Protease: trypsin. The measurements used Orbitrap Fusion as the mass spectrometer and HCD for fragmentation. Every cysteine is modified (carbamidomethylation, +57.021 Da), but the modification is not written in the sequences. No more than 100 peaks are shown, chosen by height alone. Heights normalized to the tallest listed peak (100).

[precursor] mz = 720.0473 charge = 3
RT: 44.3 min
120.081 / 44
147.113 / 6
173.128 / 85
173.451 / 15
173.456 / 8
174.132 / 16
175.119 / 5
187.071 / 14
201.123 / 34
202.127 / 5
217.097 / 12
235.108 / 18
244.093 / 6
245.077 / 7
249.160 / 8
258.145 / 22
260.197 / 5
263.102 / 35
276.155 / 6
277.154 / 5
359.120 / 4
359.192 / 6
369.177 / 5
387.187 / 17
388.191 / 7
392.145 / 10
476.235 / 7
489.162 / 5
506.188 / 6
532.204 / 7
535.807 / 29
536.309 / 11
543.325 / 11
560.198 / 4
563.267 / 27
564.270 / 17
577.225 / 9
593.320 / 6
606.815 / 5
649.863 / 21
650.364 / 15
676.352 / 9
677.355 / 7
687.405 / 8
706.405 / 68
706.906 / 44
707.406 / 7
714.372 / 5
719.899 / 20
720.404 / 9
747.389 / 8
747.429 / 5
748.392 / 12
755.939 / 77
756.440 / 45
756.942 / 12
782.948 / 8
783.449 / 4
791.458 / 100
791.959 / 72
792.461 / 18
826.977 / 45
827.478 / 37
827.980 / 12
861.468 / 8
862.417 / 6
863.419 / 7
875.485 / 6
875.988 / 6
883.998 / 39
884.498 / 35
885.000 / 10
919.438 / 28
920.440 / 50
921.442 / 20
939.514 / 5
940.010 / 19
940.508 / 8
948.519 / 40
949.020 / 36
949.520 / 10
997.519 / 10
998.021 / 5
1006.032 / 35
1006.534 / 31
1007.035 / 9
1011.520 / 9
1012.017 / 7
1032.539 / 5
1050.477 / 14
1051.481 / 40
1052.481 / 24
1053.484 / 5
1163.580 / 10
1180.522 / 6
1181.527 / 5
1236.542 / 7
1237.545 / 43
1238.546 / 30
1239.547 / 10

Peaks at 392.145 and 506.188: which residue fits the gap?
The two peaks differ by 114.043; this matches asparagine (N), residue mass 114.043.

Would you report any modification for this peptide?
No, none.

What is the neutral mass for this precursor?
Taking the proton mass 1.00728 off the m/z and then multiplying by 3 gives 2157.120 Da.

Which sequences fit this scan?
FDENAAVILDNKREPIGTR
How sure: 99%

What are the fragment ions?
| m/z | ion |
|---|---|
| 120.081 | Imm-F |
| 175.119 | y1 |
| 235.108 | a2 |
| 244.093 | internal-EN |
| 245.077 | internal-DE |
| 263.102 | b2 |
| 359.120 | internal-DEN |
| 392.145 | b3 |
| 489.162 | b4-17 |
| 506.188 | b4 |
| 535.807 | y9^2 |
| 536.309 | y9^2 isotope |
| 543.325 | y5 |
| 560.198 | b5-17 |
| 577.225 | b5 |
| 593.320 | y10^2 |
| 649.863 | y11^2 |
| 650.364 | y11^2 isotope |
| 706.405 | y12^2 |
| 706.906 | y12^2 isotope |
| 707.406 | y12^2 2nd isotope |
| 714.372 | parent-17^3 |
| 747.429 | y13-17^2 |
| 755.939 | y13^2 |
| 756.440 | y13^2 isotope |
| 756.942 | y13^2 2nd isotope |
| 782.948 | y14-17^2 |
| 783.449 | y14-17^2 isotope |
| 791.458 | y14^2 |
| 791.959 | y14^2 isotope |
| 792.461 | y14^2 2nd isotope |
| 826.977 | y15^2 |
| 827.478 | y15^2 isotope |
| 827.980 | y15^2 2nd isotope |
| 875.485 | y16-17^2 |
| 875.988 | y16-17^2 isotope |
| 883.998 | y16^2 |
| 884.498 | y16^2 isotope |
| 885.000 | y16^2 2nd isotope |
| 939.514 | y17-18^2 |
| 940.010 | y17-17^2 |
| 940.508 | y17-17^2 isotope |
| 948.519 | y17^2 |
| 949.020 | y17^2 isotope |
| 949.520 | y17^2 2nd isotope |
| 997.519 | y18-17^2 |
| 998.021 | y18-17^2 isotope |
| 1006.032 | y18^2 |
| 1006.534 | y18^2 isotope |
| 1007.035 | y18^2 2nd isotope |
Probable co-eluting peptide: SLGEMGDAISAEEK (2+, m/z 718.83): y1 147.113, b2 201.123, b3 258.145, y2 276.155, b4 387.187, y4 476.235, y5 563.267, y6 676.352, y7 747.389, y8 862.417, y9 919.438, y10 1050.477, y12 1236.542